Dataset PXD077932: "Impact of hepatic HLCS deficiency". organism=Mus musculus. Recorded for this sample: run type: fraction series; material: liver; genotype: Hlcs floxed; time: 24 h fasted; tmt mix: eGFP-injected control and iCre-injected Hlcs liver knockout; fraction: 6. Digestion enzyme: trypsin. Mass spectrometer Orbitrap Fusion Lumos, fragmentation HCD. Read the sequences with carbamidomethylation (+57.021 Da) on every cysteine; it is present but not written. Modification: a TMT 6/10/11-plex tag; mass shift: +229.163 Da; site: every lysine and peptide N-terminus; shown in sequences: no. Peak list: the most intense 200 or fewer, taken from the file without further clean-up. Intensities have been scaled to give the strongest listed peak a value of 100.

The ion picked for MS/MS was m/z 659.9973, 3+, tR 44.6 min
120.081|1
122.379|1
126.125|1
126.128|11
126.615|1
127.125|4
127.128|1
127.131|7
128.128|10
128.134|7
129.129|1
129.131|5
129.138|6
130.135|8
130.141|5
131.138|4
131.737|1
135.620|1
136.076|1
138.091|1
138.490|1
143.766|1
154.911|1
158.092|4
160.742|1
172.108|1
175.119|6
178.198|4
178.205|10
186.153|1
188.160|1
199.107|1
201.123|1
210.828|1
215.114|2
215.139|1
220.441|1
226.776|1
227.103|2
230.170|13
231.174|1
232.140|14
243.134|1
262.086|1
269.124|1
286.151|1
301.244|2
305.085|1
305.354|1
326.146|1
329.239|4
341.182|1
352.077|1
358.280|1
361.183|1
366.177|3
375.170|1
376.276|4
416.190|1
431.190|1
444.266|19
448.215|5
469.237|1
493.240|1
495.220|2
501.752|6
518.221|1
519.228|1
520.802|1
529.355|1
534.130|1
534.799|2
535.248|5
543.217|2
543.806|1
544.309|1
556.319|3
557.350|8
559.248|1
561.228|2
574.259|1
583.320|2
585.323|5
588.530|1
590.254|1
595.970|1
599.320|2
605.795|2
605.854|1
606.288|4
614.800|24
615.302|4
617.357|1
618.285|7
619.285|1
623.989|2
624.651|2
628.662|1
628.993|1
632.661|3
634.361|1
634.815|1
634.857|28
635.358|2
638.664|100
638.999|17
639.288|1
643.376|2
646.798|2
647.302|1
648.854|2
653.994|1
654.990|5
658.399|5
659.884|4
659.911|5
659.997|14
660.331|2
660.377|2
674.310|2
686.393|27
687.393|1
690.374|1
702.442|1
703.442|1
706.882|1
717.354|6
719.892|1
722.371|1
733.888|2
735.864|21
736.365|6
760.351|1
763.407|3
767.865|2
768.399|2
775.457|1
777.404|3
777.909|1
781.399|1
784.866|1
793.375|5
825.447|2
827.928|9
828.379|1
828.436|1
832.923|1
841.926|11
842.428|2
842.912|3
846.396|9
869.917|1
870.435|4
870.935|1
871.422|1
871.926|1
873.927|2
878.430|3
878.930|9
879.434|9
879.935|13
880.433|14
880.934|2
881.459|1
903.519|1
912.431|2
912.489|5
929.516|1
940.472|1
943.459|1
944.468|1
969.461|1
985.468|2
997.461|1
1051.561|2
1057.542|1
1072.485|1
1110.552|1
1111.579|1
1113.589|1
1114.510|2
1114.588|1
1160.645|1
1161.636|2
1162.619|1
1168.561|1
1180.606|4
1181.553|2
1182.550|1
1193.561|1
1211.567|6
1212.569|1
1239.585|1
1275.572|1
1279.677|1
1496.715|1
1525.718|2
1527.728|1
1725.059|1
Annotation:
reporter	126.125
reporter	126.128
reporter	127.125
reporter	127.128
reporter	127.131
reporter	128.128
reporter	128.134
reporter	129.129
reporter	129.131
reporter	129.138
reporter	130.135
reporter	130.141
reporter	131.138
y1-NH3	158.092
y1	175.119
y2-NH3	215.114
tag ion	230.170
tag ion 13C	231.174
y2	232.140
a1	301.244
b1	329.239
y3	361.183
y4-NH3	431.190
b2	444.266
y4	448.215
y5-NH3	518.221
a3	529.355
b7++	534.799
y5	535.248
b3	557.350
b8++	599.320
y11-CH4SO++	614.800
y11-CH4SO++ 13C	615.302
y6-CH4SO	618.285
y6-CH4SO 13C	619.285
precursor-CH4SO+++	638.664
precursor-CH4SO+++ 13C	638.999
y11++	646.798
y11++ 13C	647.302
b9++	648.854
precursor-H2O+++	653.994
a4	658.399
precursor+++	659.997
precursor+++ 13C	660.331
b4	686.393
b4 13C	687.393
y7-CH4SO	717.354
b10++	722.371
y13-CH4SO++	735.864
y13-CH4SO++ 13C	736.365
y13++	767.865
y8-CH4SO	846.396
b13++	873.927
b6	912.489
b7-NH3	1051.561
b8-NH3	1180.606
y11-NH3	1275.572
b9-NH3	1279.677
Likeliest peptide: VDLEPEREVM[Oxidation]SSEGR
ID confidence: 99%
Also possible: none in contention
Mods: oxidation on M10
Calculated monoisotopic mass: 1976.9676 Da
Cleavages seen: 13 of 14
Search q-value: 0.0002
Organism: Mus musculus
Measured neutral mass: 1976.970 Da
Residues whose order the peaks leave open: P5-E6
Another precursor seems to contribute: WAGVPHAPVR (2+, m/z 659.88): b3 544.309, b4 643.376, y7 775.457, y9 903.519